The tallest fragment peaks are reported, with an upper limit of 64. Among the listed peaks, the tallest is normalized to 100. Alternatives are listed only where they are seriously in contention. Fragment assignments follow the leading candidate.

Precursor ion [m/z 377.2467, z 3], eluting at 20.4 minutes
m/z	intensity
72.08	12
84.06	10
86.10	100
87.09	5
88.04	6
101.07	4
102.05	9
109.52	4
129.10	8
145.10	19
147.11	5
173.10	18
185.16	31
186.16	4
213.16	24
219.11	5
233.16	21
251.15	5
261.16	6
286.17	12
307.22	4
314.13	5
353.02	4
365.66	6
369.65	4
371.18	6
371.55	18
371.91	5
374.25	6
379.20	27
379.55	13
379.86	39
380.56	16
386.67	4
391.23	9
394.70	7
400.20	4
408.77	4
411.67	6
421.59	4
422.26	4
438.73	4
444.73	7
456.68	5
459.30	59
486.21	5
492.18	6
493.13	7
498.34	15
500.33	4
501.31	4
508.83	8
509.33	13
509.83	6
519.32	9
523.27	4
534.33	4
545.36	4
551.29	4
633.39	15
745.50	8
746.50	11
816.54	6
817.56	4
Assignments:
immonium V	72.08
immonium L/I	86.10
y1-H2O	129.10
y1	147.11
a2	185.16
b2	213.16
int TAI	286.17
y3	391.23
y7²⁺	408.77
y8²⁺	459.30
b5	498.34
y9²⁺	508.83
y4	519.32
y6	745.50
y7	816.54
Candidates, best first:
- LVTAIIKPFK [99%]
Modified residues: none; Molecular formula: C56H96N12O12; Theoretical neutral mass: 1128.7271 Da; Precursor error: -7.8 ppm; Cleavages seen: 8 of 9; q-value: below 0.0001; Taxon: Pseudomonas putida; Precursor neutral mass: 1128.718 Da; Residues the ladder does not order: P8-F9

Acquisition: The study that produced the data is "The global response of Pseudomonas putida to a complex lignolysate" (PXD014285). This sample is of Pseudomonas putida KT2440 origin. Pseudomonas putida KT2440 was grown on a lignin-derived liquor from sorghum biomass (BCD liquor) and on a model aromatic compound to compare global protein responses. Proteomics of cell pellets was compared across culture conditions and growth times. Recorded for this sample: strain: KT2440; material: cell pellet; time: 10 hours. Protease: trypsin. MS/MS acquired on 6550 iFunnel Q-TOF LC/MS.